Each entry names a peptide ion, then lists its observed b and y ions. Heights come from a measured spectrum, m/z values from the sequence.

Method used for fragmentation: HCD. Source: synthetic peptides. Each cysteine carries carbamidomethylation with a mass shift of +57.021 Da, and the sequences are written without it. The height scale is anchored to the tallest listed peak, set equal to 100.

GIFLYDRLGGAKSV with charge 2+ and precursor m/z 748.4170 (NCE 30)
118.086	8	y1
171.113	28	b2
205.118	31	y2
318.181	94	b3
333.213	25	y3
431.265	16	b4
518.293	11	y6
589.830	24	y11 2+
663.364	73	y12 2+
689.878	100	b13 2+
719.906	9	y13 2+
787.478	25	y8
865.457	10	b7
902.505	38	y9
978.541	12	b8
1035.562	9	b9
1065.569	81	y10
1092.584	10	b10
1163.621	59	b11
1178.653	40	y11
1291.716	17	b12
1325.721	24	y12

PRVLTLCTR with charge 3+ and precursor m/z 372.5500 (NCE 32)
175.119	27	y1
177.118	3	b3 2+
218.602	3	y3 2+
233.660	3	b4 2+
254.161	44	b2
275.144	1	y4 2+
276.167	24	y2
284.184	1	b5 2+
353.230	28	b3
436.197	100	y3
466.314	31	b4
509.795	2	y8 2+
549.281	30	y4
567.361	26	b5
650.329	14	y5
680.445	3	b6

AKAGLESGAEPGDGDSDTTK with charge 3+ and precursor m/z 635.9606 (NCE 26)
200.139	2	b2
349.208	1	y3
393.211	2	b9 2+
441.282	2	b5
457.733	5	b10 2+
496.712	100	y10 2+
506.259	1	b11 2+
551.267	3	y5
561.233	1	y11 2+
570.325	3	b6
592.283	1	b13 2+
657.357	2	b7
666.294	2	y6
714.378	4	b8
723.316	8	y7
785.415	11	b9
838.342	6	y8
895.364	9	y9
914.458	38	b10
992.417	26	y10

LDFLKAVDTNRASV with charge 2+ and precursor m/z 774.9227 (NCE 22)
376.187	50	b3
647.347	100	y6
660.867	100	y12 2+
716.383	50	b13 2+
762.374	50	y7
902.498	50	b8
932.480	100	y9

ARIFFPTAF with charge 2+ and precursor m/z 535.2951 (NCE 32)
166.086	81	y1
228.146	2	b2
237.123	36	y2
318.187	3	b5 2+
338.171	2	y3
341.230	2	b3
366.713	6	b6 2+
435.224	15	y4
488.298	21	b4
582.292	2	y5
635.366	100	b5
732.419	1	b6
833.467	46	b7
904.504	32	b8